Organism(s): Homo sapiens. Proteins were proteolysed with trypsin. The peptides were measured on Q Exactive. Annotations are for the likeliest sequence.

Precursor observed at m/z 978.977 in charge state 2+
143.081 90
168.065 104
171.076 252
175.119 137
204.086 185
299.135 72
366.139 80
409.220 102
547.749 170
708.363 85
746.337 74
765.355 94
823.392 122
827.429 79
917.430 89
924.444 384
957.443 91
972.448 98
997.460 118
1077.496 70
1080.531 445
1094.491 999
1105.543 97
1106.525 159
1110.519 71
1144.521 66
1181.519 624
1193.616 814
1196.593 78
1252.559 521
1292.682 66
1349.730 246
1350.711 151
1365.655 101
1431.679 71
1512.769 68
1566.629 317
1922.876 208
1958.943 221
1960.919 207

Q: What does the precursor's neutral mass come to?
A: 1955.939 Da, obtained as 2 × (m/z − 1.00728).

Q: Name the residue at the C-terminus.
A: Arginine [R].

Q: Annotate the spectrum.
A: 175.119 (y1) | 409.220 (y3) | 708.363 (y6) | 823.392 (y7) | 924.444 (y8) | 1080.531 (y9) | 1193.616 (y10) | 1292.682 (y11) | 1512.769 (y13) | 746.337 (b7-H2O)

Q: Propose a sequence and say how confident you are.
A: LSEDYGVLK(fo)TDEGIAYR
Match probability: 90%

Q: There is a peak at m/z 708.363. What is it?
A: The peak at m/z 708.363 belongs to y6, i.e. the last 6 residues (EGIAYR), charge 1+.

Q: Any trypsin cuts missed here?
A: No site was missed.

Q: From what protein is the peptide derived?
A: Peroxiredoxin-2 (PRDX2, P32119), residues 111 to 127.